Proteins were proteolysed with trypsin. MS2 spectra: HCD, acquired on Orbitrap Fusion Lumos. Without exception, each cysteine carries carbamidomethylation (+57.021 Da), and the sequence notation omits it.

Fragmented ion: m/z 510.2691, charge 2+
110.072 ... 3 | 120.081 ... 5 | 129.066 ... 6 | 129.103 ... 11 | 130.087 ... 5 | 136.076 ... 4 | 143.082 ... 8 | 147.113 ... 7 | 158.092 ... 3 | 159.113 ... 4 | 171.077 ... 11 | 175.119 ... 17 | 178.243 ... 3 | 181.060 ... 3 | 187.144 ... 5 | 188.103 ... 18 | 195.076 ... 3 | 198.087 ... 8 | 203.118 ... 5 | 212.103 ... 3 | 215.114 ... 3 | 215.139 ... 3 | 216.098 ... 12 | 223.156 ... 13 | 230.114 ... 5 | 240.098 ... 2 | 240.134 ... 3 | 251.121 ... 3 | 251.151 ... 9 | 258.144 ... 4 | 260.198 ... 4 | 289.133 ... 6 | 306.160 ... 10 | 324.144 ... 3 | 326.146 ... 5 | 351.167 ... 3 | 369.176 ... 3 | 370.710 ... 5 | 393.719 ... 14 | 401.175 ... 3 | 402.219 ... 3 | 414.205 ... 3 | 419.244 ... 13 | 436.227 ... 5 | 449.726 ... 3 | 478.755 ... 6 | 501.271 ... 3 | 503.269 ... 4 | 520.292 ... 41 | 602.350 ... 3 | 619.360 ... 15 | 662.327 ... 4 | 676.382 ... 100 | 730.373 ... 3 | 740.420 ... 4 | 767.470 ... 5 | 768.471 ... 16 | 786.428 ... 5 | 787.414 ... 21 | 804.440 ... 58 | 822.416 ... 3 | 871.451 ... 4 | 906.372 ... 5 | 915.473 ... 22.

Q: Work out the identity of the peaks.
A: y1 = 175.119; y2 = 306.160; y3 = 419.244; y4 = 520.292; y5 = 619.360; y6 = 676.382; y7 = 804.440; b2 = 216.098; b4 = 401.175; y1-NH3 = 158.092; y2-NH3 = 289.133; y3-NH3 = 402.219; y4-NH3 = 503.269; y7-H2O = 786.428; y7-NH3 = 787.414; y7-H2O++ = 393.719; b2-H2O = 198.087; b3-H2O = 326.146; a2 = 188.103; internal-TL-CO = 187.144; internal-TQ-H2O = 212.103; internal-TL = 215.139; internal-TQ = 230.114; internal-GVT-H2O = 240.134; internal-GVT = 258.144

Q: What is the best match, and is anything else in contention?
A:
#1 NTQGVTLMR (prob. 99%)

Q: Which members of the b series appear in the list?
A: b2 and b4.

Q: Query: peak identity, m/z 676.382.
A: Ion: y6. m/z: 676.382. Corresponds to the last 6 residues (GVTLMR), charge 1+.

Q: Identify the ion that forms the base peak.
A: At m/z 676.382 the ion is y6, which denotes the last 6 residues (GVTLMR), charge 1+.

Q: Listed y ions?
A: y1, y2, y3, y4, y5, y6 and y7.